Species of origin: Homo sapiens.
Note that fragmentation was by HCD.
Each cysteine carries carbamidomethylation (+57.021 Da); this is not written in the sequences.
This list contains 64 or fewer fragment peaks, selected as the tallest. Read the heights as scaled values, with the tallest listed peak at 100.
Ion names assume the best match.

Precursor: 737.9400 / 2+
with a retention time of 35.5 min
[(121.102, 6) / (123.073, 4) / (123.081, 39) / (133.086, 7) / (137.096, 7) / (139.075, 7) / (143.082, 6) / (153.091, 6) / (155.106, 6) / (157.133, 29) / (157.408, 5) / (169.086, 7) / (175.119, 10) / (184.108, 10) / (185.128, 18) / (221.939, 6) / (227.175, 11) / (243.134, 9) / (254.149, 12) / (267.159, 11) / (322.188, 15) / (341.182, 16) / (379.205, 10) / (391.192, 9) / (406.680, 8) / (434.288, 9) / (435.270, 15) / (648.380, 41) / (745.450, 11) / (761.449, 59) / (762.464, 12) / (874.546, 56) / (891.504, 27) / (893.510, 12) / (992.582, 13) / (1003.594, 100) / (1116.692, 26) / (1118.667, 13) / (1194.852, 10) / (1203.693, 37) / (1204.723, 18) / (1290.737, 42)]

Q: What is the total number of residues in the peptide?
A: Peptide length = 13 residues.

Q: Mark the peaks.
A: 175.119 [y(1) +R], 322.188 [y(2) +F], 435.270 [y(3) +L], 648.380 [y(5) +NV], 874.546 [y(7) +LL], 1003.594 [y(8) +E], 1203.693 [y(10) +SL], 1290.737 [y(11) +S], 185.128 [b(2) +AL], 254.149 [b(3)-18], 341.182 [b(4)-18], 157.133 [a(2)], 227.175 [internal-LL], 243.134 [internal-LE]

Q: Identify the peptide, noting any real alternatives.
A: ALSSLELLNVLFR (near certain)